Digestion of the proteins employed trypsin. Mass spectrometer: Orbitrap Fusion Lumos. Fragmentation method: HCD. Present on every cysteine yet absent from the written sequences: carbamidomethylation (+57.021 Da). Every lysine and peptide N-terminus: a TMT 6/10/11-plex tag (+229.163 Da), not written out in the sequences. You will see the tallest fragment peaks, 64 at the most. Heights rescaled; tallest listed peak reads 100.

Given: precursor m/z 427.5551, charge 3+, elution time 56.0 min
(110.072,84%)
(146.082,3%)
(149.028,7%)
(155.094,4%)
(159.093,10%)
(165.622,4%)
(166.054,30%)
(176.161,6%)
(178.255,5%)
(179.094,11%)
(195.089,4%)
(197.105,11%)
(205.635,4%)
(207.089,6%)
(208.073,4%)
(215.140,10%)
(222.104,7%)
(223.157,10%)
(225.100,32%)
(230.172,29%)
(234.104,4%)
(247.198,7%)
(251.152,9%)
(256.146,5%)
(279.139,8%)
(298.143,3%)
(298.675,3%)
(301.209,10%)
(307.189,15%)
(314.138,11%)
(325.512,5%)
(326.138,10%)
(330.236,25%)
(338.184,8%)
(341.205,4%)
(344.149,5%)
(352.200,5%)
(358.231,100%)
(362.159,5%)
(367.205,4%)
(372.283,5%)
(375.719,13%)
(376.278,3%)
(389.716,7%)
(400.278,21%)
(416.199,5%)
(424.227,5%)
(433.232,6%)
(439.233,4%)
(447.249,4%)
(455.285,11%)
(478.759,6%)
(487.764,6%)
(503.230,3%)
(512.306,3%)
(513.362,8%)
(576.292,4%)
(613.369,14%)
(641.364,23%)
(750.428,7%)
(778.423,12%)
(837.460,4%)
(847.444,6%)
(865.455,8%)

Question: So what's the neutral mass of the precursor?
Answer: Neutral mass: 1279.643 Da; formula: (m/z − 1.00728) × 3.

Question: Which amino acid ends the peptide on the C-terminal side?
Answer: It is methionine (M).

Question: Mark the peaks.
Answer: 358.23 b1 | 110.07 Imm-H | 225.10 internal HS | 166.05 y1 | 230.17 tag ion | 330.24 a1 | 641.36 b3 | 613.37 a3 | 778.42 b4 | 197.11 internal HS-CO | 455.29 b2 | 223.16 internal HI-CO | 215.14 y2-CH4SO | 159.09 Imm-W | 251.15 internal HI | 865.46 b5 | 338.18 internal SHI | 279.14 y2 | 750.43 a4 | 389.72 b4²⁺ | 207.09 internal HS-H2O | 433.23 b5²⁺ | 847.44 b5-H2O | 416.20 y3 | 362.16 internal HSH | 352.20 y3-CH4SO | 344.15 internal HSH-H2O | 424.23 b5-H2O²⁺ | 439.23 y4-CH4SO | 837.46 a5 | 576.29 y5-CH4SO | 503.23 y4

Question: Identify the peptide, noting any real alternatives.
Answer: QPWHSHIM(ox) (near certain)

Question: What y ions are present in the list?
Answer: y1, y2, y3 and y4.

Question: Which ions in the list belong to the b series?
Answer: b1, b2, b3, b4 and b5.

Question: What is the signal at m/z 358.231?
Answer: The m/z 358.231 peak is b1, meaning the first residue (Q), charge 1+.